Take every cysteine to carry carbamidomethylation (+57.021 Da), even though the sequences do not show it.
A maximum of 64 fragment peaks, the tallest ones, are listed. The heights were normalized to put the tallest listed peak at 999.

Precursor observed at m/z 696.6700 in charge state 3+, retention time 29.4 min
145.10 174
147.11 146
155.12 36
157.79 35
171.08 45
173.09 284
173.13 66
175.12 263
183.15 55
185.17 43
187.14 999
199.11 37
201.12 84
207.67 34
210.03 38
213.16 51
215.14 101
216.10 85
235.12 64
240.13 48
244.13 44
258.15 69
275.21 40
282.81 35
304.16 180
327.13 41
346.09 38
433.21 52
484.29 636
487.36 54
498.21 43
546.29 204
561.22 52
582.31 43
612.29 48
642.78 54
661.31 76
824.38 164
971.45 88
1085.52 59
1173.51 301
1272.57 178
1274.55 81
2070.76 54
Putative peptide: TINTEQKVSDFYDIEER as its M+1 isotope (90%)
PTMs: none
Backbone bonds with an ion: 10 of 16
Organism: Homo sapiens
Neutral mass: 2086.988 Da (M+1 peak)
Labelled peaks: a2 187.14, y9 1173.51, y1 175.12, y4 546.29, y2 304.16, y10 1272.57, y6 824.38, b2 215.14, y7 971.45, int(NT) 216.10, y5 661.31, y3 433.21

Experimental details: Origin (species): Homo sapiens. Sample conditions: material: lung tissue; clinical group: adjacent non-tumor lung; method: label-free LC-MS/MS, Q Exactive, basic reversed-phase fractionation; fraction: bRPLC fraction 07. Fragmentation technique: HCD.